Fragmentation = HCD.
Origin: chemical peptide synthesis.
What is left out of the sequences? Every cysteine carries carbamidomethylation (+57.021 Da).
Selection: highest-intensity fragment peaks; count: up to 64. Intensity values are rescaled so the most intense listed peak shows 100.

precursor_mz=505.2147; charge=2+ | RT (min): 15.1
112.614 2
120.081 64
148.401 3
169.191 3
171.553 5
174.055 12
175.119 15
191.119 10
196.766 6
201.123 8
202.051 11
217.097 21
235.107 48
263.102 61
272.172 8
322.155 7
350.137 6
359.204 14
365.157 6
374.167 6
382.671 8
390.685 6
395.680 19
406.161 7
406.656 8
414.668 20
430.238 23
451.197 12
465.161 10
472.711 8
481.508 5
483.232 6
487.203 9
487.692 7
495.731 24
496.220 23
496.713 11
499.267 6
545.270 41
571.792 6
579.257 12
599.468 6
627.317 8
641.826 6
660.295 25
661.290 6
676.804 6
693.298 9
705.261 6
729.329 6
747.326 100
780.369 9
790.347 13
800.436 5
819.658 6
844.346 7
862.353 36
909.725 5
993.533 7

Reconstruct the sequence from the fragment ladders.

Precursor m/z = 505.2147, charge = 2+, neutral mass = 1008.415 Da.

The y ions, taken from the C-terminus, build up from water plus a proton (19.018):
y1 175.119: +156.101 = R
y2 272.172: +97.053 = P
y3 359.204: +87.032 = S
y4 430.238: +71.034 = A
y5 545.270: +115.032 = D
y6 660.295: +115.025 = D
y7 747.326: +87.031 = S
y8 862.353: +115.027 = D
The whole peptide (MH+) lies 147.07 above the last y ion, matching F

b series | from N-terminus | start H+ (1.007):
b2 263.102: +262.095 = possibly D + F, or M + M
b3 350.137: +87.035 = S
b4 465.161: +115.024 = D

The peptide comes out as FDSDDASPR, calculated mass 1008.415 Da.

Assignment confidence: very strong
Fragment ions: y1 (175.119); y2 (272.172); y3 (359.204); y4 (430.238); y5 (545.270); y6 (660.295); y7 (747.326); y7^2+ (374.167); y8 (862.353); b2 (263.102); b3 (350.137); b4 (465.161); y7-H2O^2+ (365.157); y8-H2O (844.346); a2 (235.107); F immonium (120.081)